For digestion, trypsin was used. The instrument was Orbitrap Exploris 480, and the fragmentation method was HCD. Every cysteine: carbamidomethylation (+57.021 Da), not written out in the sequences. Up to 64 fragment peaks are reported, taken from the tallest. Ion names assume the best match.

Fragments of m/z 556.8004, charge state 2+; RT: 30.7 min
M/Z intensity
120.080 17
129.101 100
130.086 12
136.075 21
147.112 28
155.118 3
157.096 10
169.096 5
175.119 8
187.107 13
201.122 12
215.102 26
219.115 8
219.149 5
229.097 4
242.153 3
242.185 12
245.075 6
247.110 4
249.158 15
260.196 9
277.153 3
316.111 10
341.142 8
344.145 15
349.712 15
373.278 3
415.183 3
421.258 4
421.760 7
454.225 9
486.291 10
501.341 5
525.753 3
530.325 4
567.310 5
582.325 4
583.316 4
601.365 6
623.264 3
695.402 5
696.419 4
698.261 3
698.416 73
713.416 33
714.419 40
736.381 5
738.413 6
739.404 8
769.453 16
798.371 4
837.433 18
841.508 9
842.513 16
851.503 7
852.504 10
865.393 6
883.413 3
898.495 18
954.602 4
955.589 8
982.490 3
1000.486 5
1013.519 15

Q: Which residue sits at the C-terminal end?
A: R = arginine.

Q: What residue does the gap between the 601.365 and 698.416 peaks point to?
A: The residue matching the gap of 97.051 is proline (P), residue mass 97.053.

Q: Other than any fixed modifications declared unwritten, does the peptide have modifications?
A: No modifications to list.

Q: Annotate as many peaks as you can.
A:
ion	m/z
y1	175.119
y4	530.325
y5	601.365
y6	698.416
y6++	349.712
y7	769.453
y8	898.495
y9	1013.519
b2	215.102
b3	344.145
b4	415.183
a2	187.107
int DEA	316.111

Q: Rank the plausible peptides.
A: VDEAPAEIIR
P(correct): 0.99

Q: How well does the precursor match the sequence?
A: Calculated m/z 556.8009 implies an error of -1.0 ppm.

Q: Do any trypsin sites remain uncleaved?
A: No, none.

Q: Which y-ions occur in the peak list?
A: y1, y4, y5, y6, y7, y8 and y9.